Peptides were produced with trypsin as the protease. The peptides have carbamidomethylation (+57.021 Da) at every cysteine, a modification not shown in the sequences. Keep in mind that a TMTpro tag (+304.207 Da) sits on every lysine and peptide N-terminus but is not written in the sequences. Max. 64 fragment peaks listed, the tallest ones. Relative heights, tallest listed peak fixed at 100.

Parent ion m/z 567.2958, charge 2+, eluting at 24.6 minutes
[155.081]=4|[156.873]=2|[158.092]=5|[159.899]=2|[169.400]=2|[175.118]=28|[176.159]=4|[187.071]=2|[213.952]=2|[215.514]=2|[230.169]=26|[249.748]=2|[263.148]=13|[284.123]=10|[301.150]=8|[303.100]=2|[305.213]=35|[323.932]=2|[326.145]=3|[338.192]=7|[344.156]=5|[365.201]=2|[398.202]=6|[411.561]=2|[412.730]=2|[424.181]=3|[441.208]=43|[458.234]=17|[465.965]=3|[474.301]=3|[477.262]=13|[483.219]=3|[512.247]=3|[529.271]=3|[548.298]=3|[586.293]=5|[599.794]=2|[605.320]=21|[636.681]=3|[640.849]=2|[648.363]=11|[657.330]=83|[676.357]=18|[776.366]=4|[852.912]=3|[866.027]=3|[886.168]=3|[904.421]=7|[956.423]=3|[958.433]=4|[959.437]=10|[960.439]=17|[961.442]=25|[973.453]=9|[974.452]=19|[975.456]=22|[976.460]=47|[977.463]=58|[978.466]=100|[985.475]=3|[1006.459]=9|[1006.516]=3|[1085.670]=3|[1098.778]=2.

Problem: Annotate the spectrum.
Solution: 175.118: y1 +R; 458.234: y4 +PGE; 529.271: y5 +A; 586.293: y6 +G; 657.330: y7 +A; 477.262: b2 +GD; 548.298: b3 +A; 605.320: b4 +G; 676.357: b5 +A; 158.092: y1-17; 344.156: y3-17; 441.208: y4-17; 512.247: y5-17; 648.363: a5; 284.123: internal PGE; 305.213: whole tag

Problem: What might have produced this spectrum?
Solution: GDAGAPGER - near certain, 98%